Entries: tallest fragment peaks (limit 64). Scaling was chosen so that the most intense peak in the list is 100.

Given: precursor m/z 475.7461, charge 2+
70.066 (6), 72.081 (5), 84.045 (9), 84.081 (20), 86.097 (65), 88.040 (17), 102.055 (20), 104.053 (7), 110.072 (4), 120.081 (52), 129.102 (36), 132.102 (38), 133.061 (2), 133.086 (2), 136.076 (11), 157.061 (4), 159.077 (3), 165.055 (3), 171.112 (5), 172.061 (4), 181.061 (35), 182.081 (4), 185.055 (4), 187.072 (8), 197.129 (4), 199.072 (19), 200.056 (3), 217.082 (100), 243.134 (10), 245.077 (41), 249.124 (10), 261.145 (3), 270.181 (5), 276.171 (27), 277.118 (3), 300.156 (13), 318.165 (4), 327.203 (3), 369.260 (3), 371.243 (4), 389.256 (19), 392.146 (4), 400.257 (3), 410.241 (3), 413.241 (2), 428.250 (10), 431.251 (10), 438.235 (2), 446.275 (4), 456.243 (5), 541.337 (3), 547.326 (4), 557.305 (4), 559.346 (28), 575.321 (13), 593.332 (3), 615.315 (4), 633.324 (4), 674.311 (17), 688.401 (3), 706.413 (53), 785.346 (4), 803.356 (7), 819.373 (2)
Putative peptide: DEFKIGEL - near certain
Calculated monoisotopic mass: 949.4757 Da
Matched intensity: 72%
Protein: DNA-dependent protein kinase catalytic subunit (PRKDC, P78527)
Protein's organism: Homo sapiens
Precursor neutral mass: 949.478 Da
Matched peaks:
y1 +L: 132.10
y2 +E: 261.15
y3 +G: 318.17
y4 +I: 431.25
y5 +K: 559.35
y6 +F: 706.41
b2 +DE: 245.08
b3 +F: 392.15
b5 +KI: 633.32
y2-18: 243.13
y3-18: 300.16
y4-18: 413.24
y5-18: 541.34
y6-18: 688.40
b5-18: 615.32
a1: 88.04
a2: 217.08
GE-28 internal: 159.08
IG internal: 171.11
GE internal: 187.07
EF-28 internal: 249.12
FK internal: 276.17
EF internal: 277.12
FKI internal: 389.26
KIGE internal: 428.25
FKIG internal: 446.28
imm E-18: 84.05
imm K-17: 84.08
imm L/I: 86.10
imm E: 102.06
imm F: 120.08

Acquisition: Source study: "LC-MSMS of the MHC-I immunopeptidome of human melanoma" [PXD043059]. Sample origin: Homo sapiens. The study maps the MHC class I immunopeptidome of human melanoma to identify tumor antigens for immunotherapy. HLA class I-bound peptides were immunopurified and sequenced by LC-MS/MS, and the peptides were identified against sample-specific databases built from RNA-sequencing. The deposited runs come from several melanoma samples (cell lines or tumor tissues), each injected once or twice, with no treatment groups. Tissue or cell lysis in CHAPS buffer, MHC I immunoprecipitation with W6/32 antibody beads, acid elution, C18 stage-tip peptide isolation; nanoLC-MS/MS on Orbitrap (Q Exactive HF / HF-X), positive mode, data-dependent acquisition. Recorded for this sample: extract: MHC class I immunoprecipitated peptides. The workflow contained no protease digestion step.